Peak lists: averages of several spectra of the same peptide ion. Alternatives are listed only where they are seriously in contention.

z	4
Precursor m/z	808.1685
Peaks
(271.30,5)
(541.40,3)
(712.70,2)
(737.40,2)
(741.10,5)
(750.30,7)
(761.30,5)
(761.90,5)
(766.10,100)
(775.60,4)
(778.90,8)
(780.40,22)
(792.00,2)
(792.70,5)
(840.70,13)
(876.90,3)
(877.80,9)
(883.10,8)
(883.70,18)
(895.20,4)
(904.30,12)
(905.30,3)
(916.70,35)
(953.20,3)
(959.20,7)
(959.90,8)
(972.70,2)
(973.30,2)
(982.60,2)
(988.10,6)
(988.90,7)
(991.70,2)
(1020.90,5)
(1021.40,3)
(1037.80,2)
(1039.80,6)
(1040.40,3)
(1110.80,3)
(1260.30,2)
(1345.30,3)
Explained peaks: 840.70 is y7 | 904.30 is y17^2 | 883.10 is y24^3 | 778.90 is y21^3 | 959.90 is b18^2 | 271.30 is y4^2 | 1345.30 is b26^2 | 1040.40 is y9 | 1110.80 is y20^2 | 541.40 is y4 | 972.70 is y18^2
Shortlist:
1. IGPSEVENALM[Oxidation]EHPAVVETAVISSPDPIRR: 99%
Modified residues: oxidation on M11
Formula: C139H229N39O47S
Share of listed intensity explained: 20%

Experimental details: Origin (species): Rattus norvegicus. Method used for fragmentation: CID. Fragment m/z values are accurate only to about 0.5.